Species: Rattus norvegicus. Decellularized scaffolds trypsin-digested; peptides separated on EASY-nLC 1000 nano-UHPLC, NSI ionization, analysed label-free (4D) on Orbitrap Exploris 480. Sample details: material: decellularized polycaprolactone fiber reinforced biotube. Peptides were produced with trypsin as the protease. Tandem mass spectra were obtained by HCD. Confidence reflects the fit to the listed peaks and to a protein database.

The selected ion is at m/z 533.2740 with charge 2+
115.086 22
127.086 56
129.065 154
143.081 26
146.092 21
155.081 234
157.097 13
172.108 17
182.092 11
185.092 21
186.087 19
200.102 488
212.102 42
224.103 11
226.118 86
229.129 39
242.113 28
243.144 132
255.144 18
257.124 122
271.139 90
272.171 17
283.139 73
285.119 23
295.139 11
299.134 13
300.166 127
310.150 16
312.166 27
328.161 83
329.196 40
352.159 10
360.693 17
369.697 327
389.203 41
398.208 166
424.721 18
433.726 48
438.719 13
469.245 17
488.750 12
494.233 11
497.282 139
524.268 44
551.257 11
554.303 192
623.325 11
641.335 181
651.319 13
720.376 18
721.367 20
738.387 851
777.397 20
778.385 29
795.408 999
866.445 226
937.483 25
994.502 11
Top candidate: AGAAGPSGPAGPR [0.99]
Modifications: none
Monoisotopic mass: 1064.5363 Da
Mass error: -2.7 ppm
Intensity explained: 97%
Cleavages seen: 10 of 12
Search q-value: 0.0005
Taxon: Rattus norvegicus
Observed mass: 1064.533 Da
Peptide ends: one end was not made by the enzyme
Annotation: 272.171 is y2, 329.196 is y3, 497.282 is y5, 554.303 is y6, 641.335 is y7, 738.387 is y8, 369.697 is y8 2+, 795.408 is y9, 398.208 is y9 2+, 866.445 is y10, 433.726 is y10 2+, 937.483 is y11, 469.245 is y11 2+, 994.502 is y12, 129.065 is b2, 200.102 is b3, 271.139 is b4, 328.161 is b5, 255.144 is y2-NH3, 312.166 is y3-NH3, 623.325 is y7-H2O, 720.376 is y8-H2O, 721.367 is y8-NH3, 360.693 is y8-H2O 2+, 777.397 is y9-H2O, 778.385 is y9-NH3, 389.203 is y9-H2O 2+, 424.721 is y10-H2O 2+, 488.750 is y12-H2O 2+, 182.092 is b3-H2O, 310.150 is b5-H2O, 494.233 is b7-H2O, 551.257 is b8-H2O, 172.108 is a3, 243.144 is a4, 300.166 is a5, 524.268 is prec-H2O 2+, 115.086 is int AA-CO, 127.086 is int GP-CO, 143.081 is int AA, 155.081 is int GP, 157.097 is int PS-CO, 185.092 is int PS, 224.103 is int GPS-H2O, 226.118 is int AGP, 242.113 is int GPS, 257.124 is int GAAG, 283.139 is int GPAG, 299.134 is int GPSG